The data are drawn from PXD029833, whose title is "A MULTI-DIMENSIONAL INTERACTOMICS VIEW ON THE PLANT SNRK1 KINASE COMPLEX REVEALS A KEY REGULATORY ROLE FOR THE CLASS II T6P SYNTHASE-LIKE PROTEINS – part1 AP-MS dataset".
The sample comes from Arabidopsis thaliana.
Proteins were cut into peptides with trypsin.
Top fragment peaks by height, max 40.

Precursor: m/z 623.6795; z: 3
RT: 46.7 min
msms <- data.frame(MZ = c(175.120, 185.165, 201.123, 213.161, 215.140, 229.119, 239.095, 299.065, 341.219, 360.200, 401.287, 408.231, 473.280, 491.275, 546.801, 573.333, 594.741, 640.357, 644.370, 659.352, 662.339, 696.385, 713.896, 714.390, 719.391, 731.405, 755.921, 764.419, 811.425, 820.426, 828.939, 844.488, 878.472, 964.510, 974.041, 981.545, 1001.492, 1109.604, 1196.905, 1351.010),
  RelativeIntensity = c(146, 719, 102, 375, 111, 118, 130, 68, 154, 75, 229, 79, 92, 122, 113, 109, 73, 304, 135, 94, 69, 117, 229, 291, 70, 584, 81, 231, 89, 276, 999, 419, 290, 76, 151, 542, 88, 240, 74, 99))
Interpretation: IVETFGLQHLSAGDLLR
How sure: very strong
Modifications: none | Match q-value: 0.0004 | Observed mass: 1868.017 Da | Stretches of unproven order: G6-L7, G13-D14
Ions assigned:
175.120: y1 +R
401.287: y3 +LL
573.333: y5 +GD
644.370: y6 +A
731.405: y7 +S
844.488: y8 +L
981.545: y9 +H
491.275: y9++
1109.604: y10 +Q
640.357: y12++ +GL
713.896: y13++ +F
764.419: y14++ +T
828.939: y15++ +E
878.472: y16++ +V
213.161: b2 +IV
714.390: y7-NH3
964.510: y9-NH3
546.801: y10-NH3++
820.426: y15-NH3++
185.165: a2
201.123: int LS
229.119: int VE